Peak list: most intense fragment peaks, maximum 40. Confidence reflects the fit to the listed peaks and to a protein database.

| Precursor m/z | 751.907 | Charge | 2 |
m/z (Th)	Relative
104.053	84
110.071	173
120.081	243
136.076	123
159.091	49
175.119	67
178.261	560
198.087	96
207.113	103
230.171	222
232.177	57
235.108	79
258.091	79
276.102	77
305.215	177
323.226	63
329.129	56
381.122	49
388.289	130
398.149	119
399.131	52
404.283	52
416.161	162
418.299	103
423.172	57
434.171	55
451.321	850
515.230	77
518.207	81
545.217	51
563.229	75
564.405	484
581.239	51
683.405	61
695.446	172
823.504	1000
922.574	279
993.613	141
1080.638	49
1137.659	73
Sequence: FSMGSAVAGMLK(tmtpro)
Est. probability: 0.99
Modified residues: a TMTpro tag on K12
Molecular formula: C60[13C]7H112N14[15N]2O18S2
Bonds covered: 9 of 11
Precursor neutral mass: 1501.799 Da
Residues whose order the peaks leave open: F1-S2, A8-G9
Matched peaks: 451.321 y(1); 564.405 y(2); 695.446 y(3); 823.504 y(5); 922.574 y(6); 993.613 y(7); 1080.638 y(8); 1137.659 y(9); 235.108 b(2); 423.172 b(4); 581.239 b(6); 563.229 b(6)-H2O; 207.113 a(2); 258.091 int. SMG-H2O; 276.102 int. SMG; 104.053 imm M; 120.081 imm F; 305.215 whole tag

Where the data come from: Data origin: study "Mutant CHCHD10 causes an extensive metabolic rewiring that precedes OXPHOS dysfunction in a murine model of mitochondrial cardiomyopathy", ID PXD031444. The sample derives from Mus musculus. Peptides were produced with trypsin as the protease. Precursors were fragmented using HCD; instrument: Orbitrap Fusion Lumos.